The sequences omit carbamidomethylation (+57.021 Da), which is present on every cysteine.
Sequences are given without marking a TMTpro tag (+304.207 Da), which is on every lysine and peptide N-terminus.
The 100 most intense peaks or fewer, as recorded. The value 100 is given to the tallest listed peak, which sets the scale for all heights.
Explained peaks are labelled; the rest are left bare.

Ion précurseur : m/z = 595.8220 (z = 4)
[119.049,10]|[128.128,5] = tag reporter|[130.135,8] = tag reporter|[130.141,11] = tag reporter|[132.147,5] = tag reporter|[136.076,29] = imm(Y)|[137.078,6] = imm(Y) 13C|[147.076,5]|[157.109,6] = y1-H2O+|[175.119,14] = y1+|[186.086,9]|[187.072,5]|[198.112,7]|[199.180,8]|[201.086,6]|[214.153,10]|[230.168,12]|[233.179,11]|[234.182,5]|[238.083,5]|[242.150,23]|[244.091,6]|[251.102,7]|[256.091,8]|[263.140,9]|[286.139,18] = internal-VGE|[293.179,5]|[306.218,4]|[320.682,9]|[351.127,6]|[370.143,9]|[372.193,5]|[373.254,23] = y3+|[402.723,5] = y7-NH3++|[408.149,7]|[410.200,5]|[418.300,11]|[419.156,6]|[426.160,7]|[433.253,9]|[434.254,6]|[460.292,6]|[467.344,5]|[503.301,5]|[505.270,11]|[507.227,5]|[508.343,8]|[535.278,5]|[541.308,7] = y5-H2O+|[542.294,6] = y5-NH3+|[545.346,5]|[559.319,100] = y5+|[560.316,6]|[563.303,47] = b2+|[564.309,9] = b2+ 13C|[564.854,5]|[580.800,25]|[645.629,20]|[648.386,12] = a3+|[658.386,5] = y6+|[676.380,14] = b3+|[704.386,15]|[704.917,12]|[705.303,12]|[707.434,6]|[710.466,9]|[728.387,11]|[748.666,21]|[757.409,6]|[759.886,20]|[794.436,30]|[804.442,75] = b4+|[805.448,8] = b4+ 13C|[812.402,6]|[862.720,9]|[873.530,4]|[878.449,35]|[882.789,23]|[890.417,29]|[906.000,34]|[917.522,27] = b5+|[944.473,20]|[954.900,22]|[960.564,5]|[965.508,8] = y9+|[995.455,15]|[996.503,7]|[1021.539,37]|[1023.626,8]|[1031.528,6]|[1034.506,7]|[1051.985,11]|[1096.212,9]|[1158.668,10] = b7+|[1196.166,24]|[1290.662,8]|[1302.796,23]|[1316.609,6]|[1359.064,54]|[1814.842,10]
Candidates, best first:
#1 EELQLLQEQGSYVGEVVR	0.99
Monoisotopic mass: 2379.2606 Da; Intensity explained: 34%; Bond coverage: 10 of 17; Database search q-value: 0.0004; Organism: Homo sapiens; Order taken from the database: E1-E2, L6-Q7, E8-Q9, G10-Y12, G14-E15

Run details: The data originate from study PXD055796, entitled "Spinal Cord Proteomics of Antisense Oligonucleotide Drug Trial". The biological material was derived from Homo sapiens. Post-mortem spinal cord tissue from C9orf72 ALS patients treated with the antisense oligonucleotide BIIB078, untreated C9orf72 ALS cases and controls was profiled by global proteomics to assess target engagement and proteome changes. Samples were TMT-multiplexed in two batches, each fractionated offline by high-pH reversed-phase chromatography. Experimental condition: run type: fraction series; material: spinal cord tissue; extract: high-pH reversed-phase peptide fraction; fraction: 58. Enzymatic digestion was performed using trypsin. Fragmentation by HCD; spectra measured on Orbitrap Astral.